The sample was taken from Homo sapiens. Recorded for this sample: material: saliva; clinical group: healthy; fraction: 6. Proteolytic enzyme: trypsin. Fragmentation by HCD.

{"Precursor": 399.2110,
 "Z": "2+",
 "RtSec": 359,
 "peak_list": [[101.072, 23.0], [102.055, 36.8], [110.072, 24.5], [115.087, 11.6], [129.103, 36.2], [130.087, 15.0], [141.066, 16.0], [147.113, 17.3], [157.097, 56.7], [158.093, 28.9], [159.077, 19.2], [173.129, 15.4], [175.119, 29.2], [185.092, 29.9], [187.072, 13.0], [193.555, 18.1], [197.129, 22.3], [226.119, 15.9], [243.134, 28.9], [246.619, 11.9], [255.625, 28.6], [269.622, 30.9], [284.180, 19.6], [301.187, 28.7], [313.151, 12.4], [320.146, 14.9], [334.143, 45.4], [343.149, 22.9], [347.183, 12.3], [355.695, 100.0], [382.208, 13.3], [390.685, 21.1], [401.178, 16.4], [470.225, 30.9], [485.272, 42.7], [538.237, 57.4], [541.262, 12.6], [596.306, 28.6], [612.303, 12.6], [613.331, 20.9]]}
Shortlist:
1. SPQSPPGK (confident)
Modifications: none
Chemical formula: C34H56N10O12
Calculated mass: 796.4079 Da
Precursor mass error: -0.6 ppm
Explained intensity: 41%
Bonds covered: 5 of 7
Source protein: Basic salivary proline-rich protein 1 (PRB1, P04280)
Protein's organism: Homo sapiens
Precursor neutral mass: 796.407 Da
Residues the ladder does not order: S4-P5, P6-G7
Peak assignments: Q immonium (101.072), y_1-H2O (129.103), y_1-NH3 (130.087), y_1 (147.113), a_2 (157.097), b_2 (185.092), y_3 (301.187), b_3 (313.151), y_7-NH3^2 (347.183), y_7^2 (355.695), y_5 (485.272), y_6-NH3 (596.306), y_6 (613.331)